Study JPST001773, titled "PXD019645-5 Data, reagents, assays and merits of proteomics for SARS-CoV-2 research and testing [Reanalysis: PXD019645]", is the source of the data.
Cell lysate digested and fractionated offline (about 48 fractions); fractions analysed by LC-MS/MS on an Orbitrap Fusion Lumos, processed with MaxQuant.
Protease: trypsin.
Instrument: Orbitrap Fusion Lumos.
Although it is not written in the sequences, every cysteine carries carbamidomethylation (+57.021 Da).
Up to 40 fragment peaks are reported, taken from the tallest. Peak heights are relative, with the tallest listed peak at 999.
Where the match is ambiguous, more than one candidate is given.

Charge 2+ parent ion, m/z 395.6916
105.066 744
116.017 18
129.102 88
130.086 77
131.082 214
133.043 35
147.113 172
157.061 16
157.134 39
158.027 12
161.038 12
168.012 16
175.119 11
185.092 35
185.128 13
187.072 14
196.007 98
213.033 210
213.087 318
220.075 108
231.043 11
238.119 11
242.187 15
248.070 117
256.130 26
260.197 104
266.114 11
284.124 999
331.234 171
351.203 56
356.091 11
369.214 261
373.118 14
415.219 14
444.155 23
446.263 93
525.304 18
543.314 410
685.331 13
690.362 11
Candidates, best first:
- SCPDAIK - almost certain
PTMs: only the fixed ones
Precursor mass error: -0.6 ppm
Backbone bonds with an ion: 5 of 6
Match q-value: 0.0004
Stretches of unproven order: S1-C2
What each peak is:
105.066 744 n/a
116.017 18 n/a
129.102 88 y1-H2O
130.086 77 y1-NH3
131.082 214 n/a
133.043 35 imm. C(cam)
147.113 172 y1
157.061 16 n/a
157.134 39 n/a
158.027 12 n/a
161.038 12 n/a
168.012 16 n/a
175.119 11 n/a
185.092 35 n/a
185.128 13 n/a
187.072 14 n/a
196.007 98 n/a
213.033 210 n/a
213.087 318 n/a
220.075 108 a2
231.043 11 n/a
238.119 11 n/a
242.187 15 y2-H2O
248.070 117 b2
256.130 26 n/a
260.197 104 y2
266.114 11 n/a
284.124 999 internal PDA
331.234 171 y3
351.203 56 n/a
356.091 11 n/a
369.214 261 n/a
373.118 14 internal CPD
415.219 14 n/a
444.155 23 internal CPDA
446.263 93 y4
525.304 18 y5-H2O
543.314 410 y5
685.331 13 y6-H2O
690.362 11 n/a